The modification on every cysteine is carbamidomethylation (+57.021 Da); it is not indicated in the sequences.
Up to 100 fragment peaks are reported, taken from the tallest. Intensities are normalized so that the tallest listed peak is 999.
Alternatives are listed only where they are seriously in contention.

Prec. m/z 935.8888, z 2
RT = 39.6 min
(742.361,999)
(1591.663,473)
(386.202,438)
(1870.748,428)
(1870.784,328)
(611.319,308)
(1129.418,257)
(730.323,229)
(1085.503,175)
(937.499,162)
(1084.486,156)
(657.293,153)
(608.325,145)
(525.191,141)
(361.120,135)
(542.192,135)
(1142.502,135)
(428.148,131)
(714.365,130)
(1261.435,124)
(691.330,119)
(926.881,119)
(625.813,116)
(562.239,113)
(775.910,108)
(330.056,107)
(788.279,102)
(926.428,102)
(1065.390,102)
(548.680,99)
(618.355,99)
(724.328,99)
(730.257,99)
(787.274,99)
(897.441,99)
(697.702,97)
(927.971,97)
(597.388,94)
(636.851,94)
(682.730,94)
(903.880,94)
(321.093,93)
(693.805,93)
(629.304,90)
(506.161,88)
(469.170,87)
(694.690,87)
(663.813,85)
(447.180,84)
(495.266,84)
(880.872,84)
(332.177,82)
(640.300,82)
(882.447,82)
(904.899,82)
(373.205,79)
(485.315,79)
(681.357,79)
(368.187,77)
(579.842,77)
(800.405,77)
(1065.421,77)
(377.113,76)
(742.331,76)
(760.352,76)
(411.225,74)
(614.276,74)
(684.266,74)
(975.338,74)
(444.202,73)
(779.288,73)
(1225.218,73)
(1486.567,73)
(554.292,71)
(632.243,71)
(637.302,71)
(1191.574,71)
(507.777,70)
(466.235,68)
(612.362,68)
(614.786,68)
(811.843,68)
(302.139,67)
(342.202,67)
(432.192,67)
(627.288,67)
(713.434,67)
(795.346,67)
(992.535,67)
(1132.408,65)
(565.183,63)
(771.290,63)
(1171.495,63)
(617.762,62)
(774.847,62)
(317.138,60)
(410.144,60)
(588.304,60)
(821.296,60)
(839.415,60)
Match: KDAAPAGMPGGMGGMGGM[Oxidation]DF
Confidence: 0.95
Theoretical neutral mass: 1869.7518 Da
Precursor error: +6.0 ppm
Explained intensity: 31%
Bonds covered: 11 of 19
Protein: Chaperonin GroEL (groEL, P0CB35)
Position in protein: 527-546
Measured neutral mass: 1869.763 Da
Ion assignments:
mz,ion
428.148,y3
542.192,y5
730.257,y7
787.274,y8
975.338,y10
1129.418,y12
386.202,b4
554.292,b6
611.319,b7
742.361,b8
839.415,b9
1084.486,b12
693.805,b16++
410.144,y3-H2O
1065.421,y12-CH4SO
368.187,b4-H2O
466.235,b5-NH3
714.365,a8
903.880,p-CH4SO++
926.881,p-H2O++
377.113,internal-GGM[Oxidation]D

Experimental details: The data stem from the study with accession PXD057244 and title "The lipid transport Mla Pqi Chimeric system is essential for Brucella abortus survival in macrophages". Sample species: Brucella abortus. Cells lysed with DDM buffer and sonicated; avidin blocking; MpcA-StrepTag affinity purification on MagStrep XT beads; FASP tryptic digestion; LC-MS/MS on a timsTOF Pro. The sample: material: cell lysate; extract: Strep-tag affinity pull-down of MpcA (MagStrep XT beads). The proteins had been digested by trypsin. Source instrument: timsTOF Pro.